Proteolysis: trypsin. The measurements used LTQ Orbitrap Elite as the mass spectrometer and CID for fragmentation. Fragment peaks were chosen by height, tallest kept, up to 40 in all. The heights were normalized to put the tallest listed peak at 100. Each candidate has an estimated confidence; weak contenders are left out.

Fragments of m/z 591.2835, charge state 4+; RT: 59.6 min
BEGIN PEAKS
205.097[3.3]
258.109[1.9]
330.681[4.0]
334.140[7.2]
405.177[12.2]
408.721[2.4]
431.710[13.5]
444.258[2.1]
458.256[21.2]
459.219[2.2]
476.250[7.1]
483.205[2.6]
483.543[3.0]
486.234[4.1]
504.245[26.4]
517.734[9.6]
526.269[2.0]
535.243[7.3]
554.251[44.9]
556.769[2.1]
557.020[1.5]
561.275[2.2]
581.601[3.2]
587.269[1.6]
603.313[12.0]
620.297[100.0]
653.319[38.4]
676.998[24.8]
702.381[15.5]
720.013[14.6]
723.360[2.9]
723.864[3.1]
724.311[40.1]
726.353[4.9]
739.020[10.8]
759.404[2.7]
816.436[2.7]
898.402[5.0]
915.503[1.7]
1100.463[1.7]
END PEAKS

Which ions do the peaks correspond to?
330.681 = y5++, 431.710 = y7++, 517.734 = y9++, 724.311 = y14++, 483.205 = y14+++, 535.243 = y15+++, 554.251 = y16+++, 587.269 = y17+++, 620.297 = y18+++, 653.319 = y19+++, 676.998 = y20+++, 720.013 = y21+++, 739.020 = y22+++, 205.097 = b2+, 334.140 = b3+, 405.177 = b4+, 504.245 = b5+, 603.313 = b6+, 702.381 = b7+, 759.404 = b8+, 915.503 = b9+, 458.256 = b9++, 486.234 = b5-H2O+, 476.250 = a5+, 258.109 = internal-GEA, 483.543 = y14+++ M+1

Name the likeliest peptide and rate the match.
FGEAVVVGRPGSGDGDSDQSRNR
Chance of being right: 0.99

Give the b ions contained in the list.
b2, b3, b4, b5, b6, b7, b8 and b9.

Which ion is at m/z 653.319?
The peak at m/z 653.319 belongs to y19+++, i.e. the last 19 residues (VVVGRPGSGDGDSDQSRNR), charge 3+.

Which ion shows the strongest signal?
m/z 620.297 is labelled y18+++, which refers to the last 18 residues (VVGRPGSGDGDSDQSRNR), charge 3+.